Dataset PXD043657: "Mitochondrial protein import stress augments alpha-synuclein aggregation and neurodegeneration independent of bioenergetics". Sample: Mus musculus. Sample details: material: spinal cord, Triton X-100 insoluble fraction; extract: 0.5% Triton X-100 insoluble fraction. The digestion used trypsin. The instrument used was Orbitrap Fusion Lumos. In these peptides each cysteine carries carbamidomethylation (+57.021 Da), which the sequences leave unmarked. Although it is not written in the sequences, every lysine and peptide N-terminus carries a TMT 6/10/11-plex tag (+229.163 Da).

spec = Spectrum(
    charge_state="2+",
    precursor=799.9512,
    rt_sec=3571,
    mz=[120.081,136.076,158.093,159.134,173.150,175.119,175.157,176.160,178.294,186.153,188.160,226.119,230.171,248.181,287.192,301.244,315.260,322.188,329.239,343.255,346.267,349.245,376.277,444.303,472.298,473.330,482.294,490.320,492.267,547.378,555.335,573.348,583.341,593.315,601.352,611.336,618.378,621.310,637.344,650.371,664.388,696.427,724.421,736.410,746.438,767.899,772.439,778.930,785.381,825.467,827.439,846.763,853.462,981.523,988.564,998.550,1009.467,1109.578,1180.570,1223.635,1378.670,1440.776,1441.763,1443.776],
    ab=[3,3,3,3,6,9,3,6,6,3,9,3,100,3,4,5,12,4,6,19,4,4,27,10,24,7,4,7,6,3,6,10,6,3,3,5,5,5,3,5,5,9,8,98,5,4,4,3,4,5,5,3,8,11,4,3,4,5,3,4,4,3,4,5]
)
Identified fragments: whole tag (230.171), a1 (301.244), b1 (329.239), y1 (376.277), b2 (482.294), y2 (490.320), a3 (583.341), y3-NH3 (601.352), b3 (611.336), y3 (618.378), a4 (696.427), b4 (724.421), y4 (746.438), a5 (825.467), b5 (853.462), b6 (981.523), y6 (988.564), b7 (1109.578), b8 (1223.635)
Peptide candidates:
- VH[+15.9949]ELEQQNK 90%
Monoisotopic mass: 1597.8830 Da
Precursor error: +3.1 ppm
Matched intensity: 40%
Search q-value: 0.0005
Taxon: Mus musculus
Order not shown by the fragments: none